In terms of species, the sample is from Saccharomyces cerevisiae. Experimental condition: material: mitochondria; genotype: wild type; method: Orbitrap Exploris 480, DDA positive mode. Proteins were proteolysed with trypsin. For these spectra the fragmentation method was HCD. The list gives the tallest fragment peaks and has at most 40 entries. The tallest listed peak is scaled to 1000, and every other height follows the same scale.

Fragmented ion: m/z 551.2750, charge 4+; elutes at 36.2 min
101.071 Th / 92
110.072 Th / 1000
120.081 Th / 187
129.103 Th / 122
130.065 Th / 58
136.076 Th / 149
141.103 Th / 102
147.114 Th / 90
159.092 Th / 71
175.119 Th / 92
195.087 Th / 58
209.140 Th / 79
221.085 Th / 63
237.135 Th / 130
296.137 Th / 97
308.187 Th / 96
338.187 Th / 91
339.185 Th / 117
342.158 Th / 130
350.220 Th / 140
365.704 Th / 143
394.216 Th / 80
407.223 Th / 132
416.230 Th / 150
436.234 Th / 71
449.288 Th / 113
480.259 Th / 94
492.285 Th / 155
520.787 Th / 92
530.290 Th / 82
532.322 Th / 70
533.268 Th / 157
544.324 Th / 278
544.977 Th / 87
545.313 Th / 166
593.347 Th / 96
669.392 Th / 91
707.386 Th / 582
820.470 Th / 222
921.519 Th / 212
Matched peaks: 101.07: imm(Q), 110.07: imm(H), 159.09: imm(W), 209.14: a2, 237.14: b2, 342.16: y2, 350.22: b3, 449.29: b4, 532.32: b5-H2O
Best hit: HVIVTTGVGQHQM[+15.9949]WAAQHW
Chance of being right: 0.55